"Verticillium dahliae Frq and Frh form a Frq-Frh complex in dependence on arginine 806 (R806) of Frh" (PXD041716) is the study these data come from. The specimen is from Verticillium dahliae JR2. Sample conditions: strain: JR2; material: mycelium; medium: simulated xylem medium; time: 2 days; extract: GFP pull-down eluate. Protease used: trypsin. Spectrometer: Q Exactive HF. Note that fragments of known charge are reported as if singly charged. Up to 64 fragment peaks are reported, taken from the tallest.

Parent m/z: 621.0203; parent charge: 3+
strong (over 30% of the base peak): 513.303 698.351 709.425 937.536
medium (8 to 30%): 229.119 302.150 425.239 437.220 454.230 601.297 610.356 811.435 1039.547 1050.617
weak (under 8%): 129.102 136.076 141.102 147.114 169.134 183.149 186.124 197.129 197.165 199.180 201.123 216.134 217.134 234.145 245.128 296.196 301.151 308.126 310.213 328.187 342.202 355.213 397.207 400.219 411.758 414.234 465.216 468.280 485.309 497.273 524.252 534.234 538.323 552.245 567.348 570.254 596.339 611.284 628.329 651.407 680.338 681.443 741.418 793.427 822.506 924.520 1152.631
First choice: (cam)-KDVIPVIDLLPFGYSK
Match confidence: 0.75
Alternative assignments: K(cam)DVIPVIDLLPFGYSK (0.10)
Too few site-determining ions to place the modification firmly.
Protein: Large ribosomal subunit protein uL15 (BJF96_g8253, A0A2J8FAG5)
Protein positions: 96-111
Measured neutral mass: 1860.039 Da
Assignments under the best match: 147.114 y1, 234.145 y2, 397.207 y3, 454.230 y4, 601.297 y5, 698.351 y6, 811.435 y7, 924.520 y8, 1039.547 y9, 1152.631 y10, 186.124 b1, 301.151 b2, 400.219 b3, 513.303 b4, 610.356 b5, 709.425 b6, 355.213 b6^2, 822.506 b7, 411.758 b7^2, 937.536 b8, 1050.617 b9, 129.102 y1-H2O, 216.134 y2-H2O, 680.338 y6-H2O, 793.427 y7-H2O, 485.309 a4, 169.134 int. PV-CO, 197.129 int. PV, 201.123 int. ID-CO, 217.134 int. PF-CO, 229.119 int. ID, 245.128 int. PF, 302.150 int. PFG, 308.126 int. GYS, 310.213 int. VIP, 328.187 int. DVI, 342.202 int. IDL, 425.239 int. DVIP, 465.216 int. PFGY, 538.323 int. PVIDL, 552.245 int. PFGYS, 651.407 int. PVIDLL, 136.076 Y immonium